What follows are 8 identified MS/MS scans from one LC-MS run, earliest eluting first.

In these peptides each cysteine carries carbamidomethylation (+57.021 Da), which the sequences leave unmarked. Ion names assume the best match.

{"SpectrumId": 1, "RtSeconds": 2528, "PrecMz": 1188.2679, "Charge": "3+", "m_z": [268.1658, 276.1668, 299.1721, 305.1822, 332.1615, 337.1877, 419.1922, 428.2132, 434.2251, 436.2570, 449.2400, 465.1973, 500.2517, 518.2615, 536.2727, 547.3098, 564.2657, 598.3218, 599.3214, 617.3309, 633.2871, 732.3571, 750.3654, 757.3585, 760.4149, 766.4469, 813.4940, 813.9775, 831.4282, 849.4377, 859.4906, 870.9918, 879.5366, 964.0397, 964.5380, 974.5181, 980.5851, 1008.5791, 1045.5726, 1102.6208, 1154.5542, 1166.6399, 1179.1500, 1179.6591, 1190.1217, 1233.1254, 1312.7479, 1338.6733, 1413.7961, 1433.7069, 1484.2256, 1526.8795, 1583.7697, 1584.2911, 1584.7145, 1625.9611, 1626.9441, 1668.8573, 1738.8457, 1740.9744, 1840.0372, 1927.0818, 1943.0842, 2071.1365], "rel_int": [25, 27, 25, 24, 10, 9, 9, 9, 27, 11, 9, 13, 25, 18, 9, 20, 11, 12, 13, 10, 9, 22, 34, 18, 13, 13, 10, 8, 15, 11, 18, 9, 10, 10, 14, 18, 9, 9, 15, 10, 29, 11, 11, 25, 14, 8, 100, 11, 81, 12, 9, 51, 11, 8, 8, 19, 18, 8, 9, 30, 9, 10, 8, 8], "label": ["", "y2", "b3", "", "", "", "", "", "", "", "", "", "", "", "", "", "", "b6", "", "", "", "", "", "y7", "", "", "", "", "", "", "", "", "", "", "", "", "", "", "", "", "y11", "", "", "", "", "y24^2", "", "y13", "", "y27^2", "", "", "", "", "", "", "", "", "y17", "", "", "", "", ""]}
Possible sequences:
1) VQAVEAVCLQSVQGELLGVEDALPKGDHTAGDTR - very likely, 90%
Mods: only the fixed ones; Elemental formula: C150H248N44O54S; Order not fixed by the main ion series: V1-A3, V4-A6, C8-Q10, S11-L17, G18-D21, A22-L23, P24-D27, H28-D32, T33-R34
Likely interfering peptide: VSVYSVDVITPLKDVNVIEGTK (2+, m/z 1188.16): 305.1822 = y3, 434.2251 = y4, 449.2400 = b4, 536.2727 = b5, 547.3098 = y5, 750.3654 = b7, 849.4377 = b8, 859.4906 = y8, 974.5181 = y9, 1312.7479 = y12, 1413.7961 = y13, 1526.8795 = y14, 1625.9611 = y15, 1740.9744 = y16, 1840.0372 = y17, 1927.0818 = y18, 2071.1365 = b19

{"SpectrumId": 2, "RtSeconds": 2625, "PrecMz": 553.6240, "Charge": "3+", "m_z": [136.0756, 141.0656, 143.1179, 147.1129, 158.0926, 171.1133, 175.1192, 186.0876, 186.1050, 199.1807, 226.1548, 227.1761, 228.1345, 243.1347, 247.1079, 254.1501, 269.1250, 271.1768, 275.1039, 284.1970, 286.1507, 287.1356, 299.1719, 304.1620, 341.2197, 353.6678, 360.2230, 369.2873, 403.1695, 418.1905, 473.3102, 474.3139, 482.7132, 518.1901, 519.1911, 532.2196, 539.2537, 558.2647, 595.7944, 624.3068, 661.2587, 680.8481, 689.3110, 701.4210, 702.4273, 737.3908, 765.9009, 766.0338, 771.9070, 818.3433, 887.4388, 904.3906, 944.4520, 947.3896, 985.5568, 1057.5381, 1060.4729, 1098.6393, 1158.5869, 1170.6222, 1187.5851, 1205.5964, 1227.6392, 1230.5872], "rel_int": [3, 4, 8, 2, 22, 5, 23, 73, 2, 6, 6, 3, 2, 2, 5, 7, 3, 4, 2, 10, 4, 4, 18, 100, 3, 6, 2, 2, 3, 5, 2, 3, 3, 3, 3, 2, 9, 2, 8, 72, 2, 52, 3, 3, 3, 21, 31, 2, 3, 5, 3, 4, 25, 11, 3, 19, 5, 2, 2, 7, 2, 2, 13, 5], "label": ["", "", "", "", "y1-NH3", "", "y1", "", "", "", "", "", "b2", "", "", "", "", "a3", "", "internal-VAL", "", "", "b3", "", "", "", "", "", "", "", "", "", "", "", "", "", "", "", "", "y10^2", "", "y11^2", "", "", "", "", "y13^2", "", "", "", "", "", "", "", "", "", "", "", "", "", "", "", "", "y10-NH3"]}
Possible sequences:
1) QVALRSCNQSRPSR - very likely, 90%
Mods: only the fixed ones; Elemental formula: C65H115N27O22S; Order not fixed by the main ion series: R5-S13

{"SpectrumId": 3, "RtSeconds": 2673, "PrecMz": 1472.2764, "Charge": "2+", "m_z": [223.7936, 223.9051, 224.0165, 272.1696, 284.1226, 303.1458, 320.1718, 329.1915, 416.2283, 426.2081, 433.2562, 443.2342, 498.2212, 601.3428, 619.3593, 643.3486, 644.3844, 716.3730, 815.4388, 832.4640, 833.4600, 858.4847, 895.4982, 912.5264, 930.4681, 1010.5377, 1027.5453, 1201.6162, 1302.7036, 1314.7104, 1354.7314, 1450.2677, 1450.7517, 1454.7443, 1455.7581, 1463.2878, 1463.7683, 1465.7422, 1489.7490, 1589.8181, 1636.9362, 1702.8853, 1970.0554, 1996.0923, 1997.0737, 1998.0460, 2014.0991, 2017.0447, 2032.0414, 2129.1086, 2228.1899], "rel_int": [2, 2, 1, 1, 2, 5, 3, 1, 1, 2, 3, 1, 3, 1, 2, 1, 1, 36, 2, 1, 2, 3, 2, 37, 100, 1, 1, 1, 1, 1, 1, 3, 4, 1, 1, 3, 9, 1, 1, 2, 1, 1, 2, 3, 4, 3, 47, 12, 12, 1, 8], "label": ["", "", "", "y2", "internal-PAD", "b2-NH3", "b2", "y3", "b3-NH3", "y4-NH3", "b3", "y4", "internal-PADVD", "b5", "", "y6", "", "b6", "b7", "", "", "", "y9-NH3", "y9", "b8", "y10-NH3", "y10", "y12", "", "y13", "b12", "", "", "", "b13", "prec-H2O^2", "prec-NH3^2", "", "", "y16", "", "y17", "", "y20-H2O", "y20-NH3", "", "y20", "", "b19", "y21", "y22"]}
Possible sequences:
1) YRIPADVDPLTITSSLSSDGVLTVNGPR - near certain, 99%
Mods: none; Elemental formula: C128H211N35O44; Order not fixed by the main ion series: Y1-R2, P4-A5, P9-T11, G20-L22, T23-V24, P27-R28

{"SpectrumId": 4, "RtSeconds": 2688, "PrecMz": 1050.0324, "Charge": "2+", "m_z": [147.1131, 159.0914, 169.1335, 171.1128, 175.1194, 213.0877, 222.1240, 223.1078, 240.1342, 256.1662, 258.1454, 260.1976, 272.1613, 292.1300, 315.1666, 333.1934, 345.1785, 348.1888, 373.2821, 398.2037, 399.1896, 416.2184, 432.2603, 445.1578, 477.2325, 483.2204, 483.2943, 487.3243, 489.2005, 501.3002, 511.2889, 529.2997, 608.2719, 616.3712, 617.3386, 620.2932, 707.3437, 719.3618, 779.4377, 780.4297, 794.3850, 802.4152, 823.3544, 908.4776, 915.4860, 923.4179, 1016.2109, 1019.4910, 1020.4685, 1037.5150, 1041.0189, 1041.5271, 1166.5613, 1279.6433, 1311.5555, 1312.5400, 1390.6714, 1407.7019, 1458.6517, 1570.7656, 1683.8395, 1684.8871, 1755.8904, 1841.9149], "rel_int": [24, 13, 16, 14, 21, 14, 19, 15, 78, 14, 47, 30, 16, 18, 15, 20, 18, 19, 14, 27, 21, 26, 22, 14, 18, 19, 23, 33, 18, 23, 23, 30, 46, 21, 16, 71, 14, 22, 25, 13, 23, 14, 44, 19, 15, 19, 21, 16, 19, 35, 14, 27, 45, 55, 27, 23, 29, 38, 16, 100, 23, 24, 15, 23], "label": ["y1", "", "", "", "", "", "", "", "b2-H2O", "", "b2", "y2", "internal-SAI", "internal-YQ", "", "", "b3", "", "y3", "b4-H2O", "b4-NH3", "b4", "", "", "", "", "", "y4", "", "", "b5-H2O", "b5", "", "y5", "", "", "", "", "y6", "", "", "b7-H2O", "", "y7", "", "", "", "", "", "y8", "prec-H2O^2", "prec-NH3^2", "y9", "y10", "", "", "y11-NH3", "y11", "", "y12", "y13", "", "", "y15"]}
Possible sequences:
1) EKSAIYQLEEEYENLLK - near certain, 99%
Mods: none; Elemental formula: C94H147N21O33; Order not fixed by the main ion series: E1-K2

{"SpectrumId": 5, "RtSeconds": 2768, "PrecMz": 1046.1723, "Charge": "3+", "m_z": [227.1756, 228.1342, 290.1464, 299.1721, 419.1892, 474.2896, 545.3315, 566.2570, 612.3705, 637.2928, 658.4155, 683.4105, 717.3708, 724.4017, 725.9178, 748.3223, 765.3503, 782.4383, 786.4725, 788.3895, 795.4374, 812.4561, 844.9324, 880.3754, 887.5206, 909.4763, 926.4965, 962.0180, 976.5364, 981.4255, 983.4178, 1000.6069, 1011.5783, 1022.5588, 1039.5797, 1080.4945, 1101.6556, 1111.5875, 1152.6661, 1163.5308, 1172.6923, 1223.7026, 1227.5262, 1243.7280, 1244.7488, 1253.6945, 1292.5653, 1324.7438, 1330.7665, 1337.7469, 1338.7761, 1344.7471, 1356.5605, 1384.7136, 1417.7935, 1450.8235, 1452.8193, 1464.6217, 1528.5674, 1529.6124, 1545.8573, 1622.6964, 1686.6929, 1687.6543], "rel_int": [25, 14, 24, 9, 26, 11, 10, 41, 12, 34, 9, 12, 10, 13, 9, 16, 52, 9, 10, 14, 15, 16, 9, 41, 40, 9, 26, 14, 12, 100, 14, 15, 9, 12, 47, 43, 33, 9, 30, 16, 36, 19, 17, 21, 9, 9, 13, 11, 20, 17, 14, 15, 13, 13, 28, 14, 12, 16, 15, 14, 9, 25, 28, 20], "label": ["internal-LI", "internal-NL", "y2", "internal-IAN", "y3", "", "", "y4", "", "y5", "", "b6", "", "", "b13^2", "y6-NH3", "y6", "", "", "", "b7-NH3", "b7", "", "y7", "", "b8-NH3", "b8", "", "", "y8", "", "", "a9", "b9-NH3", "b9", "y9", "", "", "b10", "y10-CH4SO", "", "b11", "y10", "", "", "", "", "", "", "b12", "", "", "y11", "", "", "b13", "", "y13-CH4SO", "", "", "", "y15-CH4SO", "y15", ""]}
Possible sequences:
1) AKLQELENLIANLGTGDEM[+15.9949]VTDQAFEDR - near certain, 99%
Mods: oxidation on M19; Elemental formula: C132H214N36O50S; Order not fixed by the main ion series: A1-L6, G14-D17, D27-R28

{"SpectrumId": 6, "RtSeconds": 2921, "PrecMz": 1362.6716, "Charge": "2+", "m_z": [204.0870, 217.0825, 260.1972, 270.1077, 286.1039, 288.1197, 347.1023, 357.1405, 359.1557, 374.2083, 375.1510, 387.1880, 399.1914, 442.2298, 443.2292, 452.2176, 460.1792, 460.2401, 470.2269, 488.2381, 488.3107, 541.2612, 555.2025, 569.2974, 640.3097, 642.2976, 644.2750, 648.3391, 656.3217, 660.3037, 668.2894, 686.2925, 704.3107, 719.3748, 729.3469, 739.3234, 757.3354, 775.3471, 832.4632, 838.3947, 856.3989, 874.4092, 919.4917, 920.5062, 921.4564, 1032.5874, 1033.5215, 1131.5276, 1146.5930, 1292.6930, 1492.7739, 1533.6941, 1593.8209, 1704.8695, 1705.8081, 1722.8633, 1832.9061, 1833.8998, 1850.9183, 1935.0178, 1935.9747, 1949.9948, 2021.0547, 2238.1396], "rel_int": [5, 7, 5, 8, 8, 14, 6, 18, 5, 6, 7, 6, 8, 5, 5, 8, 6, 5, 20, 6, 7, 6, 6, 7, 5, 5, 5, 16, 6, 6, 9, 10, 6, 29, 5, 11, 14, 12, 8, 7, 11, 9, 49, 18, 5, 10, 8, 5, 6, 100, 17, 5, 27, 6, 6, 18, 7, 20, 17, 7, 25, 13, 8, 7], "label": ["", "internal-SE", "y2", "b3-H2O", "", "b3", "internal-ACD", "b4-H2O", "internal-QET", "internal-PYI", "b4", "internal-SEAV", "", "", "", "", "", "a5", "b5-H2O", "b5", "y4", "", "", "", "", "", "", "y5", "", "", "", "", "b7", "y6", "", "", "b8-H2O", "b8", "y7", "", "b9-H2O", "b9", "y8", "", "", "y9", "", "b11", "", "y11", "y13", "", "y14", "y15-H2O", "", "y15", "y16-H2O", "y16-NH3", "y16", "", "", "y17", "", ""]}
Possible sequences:
1) ASESISEAVQETEAPYISIACDLIK - near certain, 99%
Mods: only the fixed ones; Elemental formula: C117H190N28O44S; Order not fixed by the main ion series: A1-E3, S6-E7, E13-A14, P15-Y16, D22-L23, I24-K25

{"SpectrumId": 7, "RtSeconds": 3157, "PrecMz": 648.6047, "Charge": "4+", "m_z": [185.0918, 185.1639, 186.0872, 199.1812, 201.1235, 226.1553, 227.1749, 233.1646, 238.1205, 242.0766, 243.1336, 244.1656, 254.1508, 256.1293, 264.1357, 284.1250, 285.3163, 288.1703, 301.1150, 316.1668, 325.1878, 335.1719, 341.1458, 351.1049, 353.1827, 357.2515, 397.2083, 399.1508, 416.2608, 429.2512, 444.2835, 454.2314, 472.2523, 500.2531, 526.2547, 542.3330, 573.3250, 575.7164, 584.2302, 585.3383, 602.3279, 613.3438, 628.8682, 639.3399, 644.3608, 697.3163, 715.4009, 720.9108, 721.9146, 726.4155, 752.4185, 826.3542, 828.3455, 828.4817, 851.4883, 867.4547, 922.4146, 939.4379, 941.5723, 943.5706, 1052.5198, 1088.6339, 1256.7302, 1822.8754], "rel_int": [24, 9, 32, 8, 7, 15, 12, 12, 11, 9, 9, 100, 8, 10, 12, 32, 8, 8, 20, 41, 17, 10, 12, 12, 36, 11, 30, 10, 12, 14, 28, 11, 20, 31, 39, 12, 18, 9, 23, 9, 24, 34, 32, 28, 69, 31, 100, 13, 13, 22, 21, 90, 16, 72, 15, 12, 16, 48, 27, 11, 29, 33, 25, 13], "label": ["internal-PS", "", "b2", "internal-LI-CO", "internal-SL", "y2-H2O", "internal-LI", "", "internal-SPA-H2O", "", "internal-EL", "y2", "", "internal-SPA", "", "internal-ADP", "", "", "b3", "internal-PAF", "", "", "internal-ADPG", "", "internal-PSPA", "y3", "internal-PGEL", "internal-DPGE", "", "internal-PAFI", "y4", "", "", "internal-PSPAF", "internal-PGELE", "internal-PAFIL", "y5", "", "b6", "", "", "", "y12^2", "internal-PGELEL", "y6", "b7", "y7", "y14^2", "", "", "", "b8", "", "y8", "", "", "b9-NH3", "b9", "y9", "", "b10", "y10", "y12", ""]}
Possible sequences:
1) NADPGELELIVPSPAFILAAESLPK - near certain, 99%
Mods: none; Elemental formula: C119H191N27O37; Order not fixed by the main ion series: N1-A2, P4-E6, P12-S13, P14-A15, P24-K25

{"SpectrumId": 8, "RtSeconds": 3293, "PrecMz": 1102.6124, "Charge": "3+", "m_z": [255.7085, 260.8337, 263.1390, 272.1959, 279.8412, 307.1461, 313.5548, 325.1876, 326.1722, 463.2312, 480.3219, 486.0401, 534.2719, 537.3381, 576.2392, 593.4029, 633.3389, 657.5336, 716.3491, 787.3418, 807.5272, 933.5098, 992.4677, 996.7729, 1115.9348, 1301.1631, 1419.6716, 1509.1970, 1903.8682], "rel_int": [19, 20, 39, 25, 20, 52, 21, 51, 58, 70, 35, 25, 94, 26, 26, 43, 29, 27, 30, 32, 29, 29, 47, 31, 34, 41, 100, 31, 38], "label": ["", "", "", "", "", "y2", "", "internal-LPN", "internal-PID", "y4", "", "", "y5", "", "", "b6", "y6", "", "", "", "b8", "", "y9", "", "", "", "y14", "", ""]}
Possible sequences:
1) GLLPLVTILGLPNLPIDFPTSAACQAVAGVCK - very likely, 90%
Mods: only the fixed ones; Elemental formula: C150H249N37O42S2; Order not fixed by the main ion series: G1-V6, T7-I8, L9-F18, P19-A23, C24-A26, G29-V30, C31-K32

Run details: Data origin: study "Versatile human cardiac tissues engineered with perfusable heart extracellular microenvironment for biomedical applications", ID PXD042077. Organism: Sus scrofa domesticus. The sample: material: decellularized heart extracellular matrix hydrogel. enzyme=trypsin. Precursors were fragmented using HCD; instrument: Q Exactive HF.